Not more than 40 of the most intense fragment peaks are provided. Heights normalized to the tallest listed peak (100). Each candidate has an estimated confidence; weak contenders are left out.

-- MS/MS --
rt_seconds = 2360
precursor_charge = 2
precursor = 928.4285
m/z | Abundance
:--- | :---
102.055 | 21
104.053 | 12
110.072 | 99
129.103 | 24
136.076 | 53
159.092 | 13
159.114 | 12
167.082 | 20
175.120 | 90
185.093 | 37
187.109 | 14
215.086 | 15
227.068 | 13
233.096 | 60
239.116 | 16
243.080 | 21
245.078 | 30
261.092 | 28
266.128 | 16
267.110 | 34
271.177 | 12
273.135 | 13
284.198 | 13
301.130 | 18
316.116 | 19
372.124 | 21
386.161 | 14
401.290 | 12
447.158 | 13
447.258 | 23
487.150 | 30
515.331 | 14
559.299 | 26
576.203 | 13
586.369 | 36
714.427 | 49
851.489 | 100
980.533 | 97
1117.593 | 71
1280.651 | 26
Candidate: EMEDAYHEHQANLLR
Confidence: 99%
Mods: none
Chemical formula: C78H118N24O27S
Calculated monoisotopic mass: 1854.8319 Da
Explained intensity: 85%
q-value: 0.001
Protein: Splicing factor, proline- and glutamine-rich (SFPQ, P23246)
Position in protein: 522-536
Taxon: Homo sapiens
Measured neutral mass: 1854.842 Da
Cleavage: one end was not made by the enzyme
Order taken from the database: E1-M2, E3-A5
Peak annotations:
a1 102.06
imm(M) 104.05
imm(H) 110.07
imm(Y) 136.08
y1 175.12
internal ED-H2O 227.07
a2 233.10
internal HE-CO 239.12
b2-H2O 243.08
internal ED 245.08
b2 261.09
internal HQ 266.13
internal HE 267.11
y2-NH3 271.18
internal YH-CO 273.14
internal YH 301.13
internal EDA 316.12
b3-H2O 372.12
y3 401.29
internal MEDA 447.16
b4-H2O 487.15
y4 515.33
y9 2+ 559.30
b5 576.20
y5 586.37
y6 714.43
y7 851.49
y8 980.53
y9 1117.59
y10 1280.65

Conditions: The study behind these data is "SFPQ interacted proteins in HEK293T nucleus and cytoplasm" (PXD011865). This sample is of Homo sapiens origin. Experimental condition: strain: HEK293T; material: nuclear fraction; extract: anti-SFPQ immunoprecipitation. Cleaved with trypsin. Fragmentation by HCD; spectra measured on LTQ Orbitrap Elite.